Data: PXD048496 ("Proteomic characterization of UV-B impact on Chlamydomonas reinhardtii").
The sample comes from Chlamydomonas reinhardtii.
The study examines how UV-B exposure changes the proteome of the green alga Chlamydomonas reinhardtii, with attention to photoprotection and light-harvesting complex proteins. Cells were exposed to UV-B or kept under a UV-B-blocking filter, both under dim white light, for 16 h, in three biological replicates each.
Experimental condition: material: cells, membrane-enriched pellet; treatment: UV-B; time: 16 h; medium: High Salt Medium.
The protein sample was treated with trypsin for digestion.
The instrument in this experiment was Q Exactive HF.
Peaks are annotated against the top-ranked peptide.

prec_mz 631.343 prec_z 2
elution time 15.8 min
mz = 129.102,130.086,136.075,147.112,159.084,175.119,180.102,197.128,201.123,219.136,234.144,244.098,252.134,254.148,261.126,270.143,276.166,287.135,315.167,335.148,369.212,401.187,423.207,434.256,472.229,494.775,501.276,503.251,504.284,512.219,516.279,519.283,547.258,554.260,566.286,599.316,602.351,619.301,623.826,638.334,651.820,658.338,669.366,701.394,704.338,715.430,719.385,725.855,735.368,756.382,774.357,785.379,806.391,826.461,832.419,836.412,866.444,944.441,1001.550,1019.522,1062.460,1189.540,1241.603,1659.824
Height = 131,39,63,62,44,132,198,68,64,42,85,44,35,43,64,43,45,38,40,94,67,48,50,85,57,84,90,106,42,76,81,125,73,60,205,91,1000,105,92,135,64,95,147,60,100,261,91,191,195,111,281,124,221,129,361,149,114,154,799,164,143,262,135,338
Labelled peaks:
602.351: y6
1001.550: y10
715.430: y7
566.286: y11-NH3++
129.102: y1-H2O
826.461: y8-NH3
501.276: y10++
434.256: y4
234.144: y2
547.258: b5
197.128: b2-CH4SO
369.212: internal PATV
261.126: b2
147.112: y1
401.187: b4-H2O
270.143: internal PAT
254.148: b3-CH4SO
130.086: y1-NH3
287.135: internal GTQ
252.134: internal PAT-H2O
Match: LM[Oxidation]GTQLPATVSK
Match confidence: confident, 99%
Close rivals: none in contention
Elemental formula: C54H96N14O18S; Calculated monoisotopic mass: 1260.6748 Da; Explained intensity: 39%; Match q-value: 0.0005; From protein: Uncharacterized protein (CHLRE_03g182900v5, A8JH74); Position in protein: 161-172; Observed mass: 1260.671 Da